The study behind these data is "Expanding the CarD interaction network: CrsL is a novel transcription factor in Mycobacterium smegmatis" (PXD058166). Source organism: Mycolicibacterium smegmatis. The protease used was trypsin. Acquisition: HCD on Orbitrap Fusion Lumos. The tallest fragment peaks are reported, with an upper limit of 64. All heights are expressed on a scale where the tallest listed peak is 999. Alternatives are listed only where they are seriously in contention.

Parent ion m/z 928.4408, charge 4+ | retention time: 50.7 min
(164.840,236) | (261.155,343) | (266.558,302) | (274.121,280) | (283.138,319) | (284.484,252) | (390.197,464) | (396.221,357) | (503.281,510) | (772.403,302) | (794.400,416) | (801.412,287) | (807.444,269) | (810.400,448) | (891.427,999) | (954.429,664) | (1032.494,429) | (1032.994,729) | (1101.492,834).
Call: C[Carbamidomethyl]LKAPILSDSSC[Carbamidomethyl]KSAYPGQITSNMFC[Carbamidomethyl]AGYLEGGK, probability 90%
Calculated mass: 3709.7249 Da
Precursor mass error: +2.5 ppm
Backbone bonds with an ion: 9 of 33
Protein match: Serine protease 1 (PRSS1, P00760)
Protein positions: 160-193
Protein's organism: Bos taurus
Measured neutral mass: 3709.734 Da
Order not shown by the fragments: C1-L2, K3-Y16, P17-Q19, I20-M24, A27-Y29, G32-K34
Fragment assignments:
(164.840,236) none | (261.155,343) y3 | (266.558,302) none | (274.121,280) b2 | (283.138,319) int(PGQ) | (284.484,252) none | (390.197,464) y4 | (396.221,357) int(PGQI) | (503.281,510) y5 | (772.403,302) none | (794.400,416) y8 | (801.412,287) none | (807.444,269) none | (810.400,448) none | (891.427,999) b16++ | (954.429,664) y9 | (1032.494,429) b19++ | (1032.994,729) b19++ 13C | (1101.492,834) y10.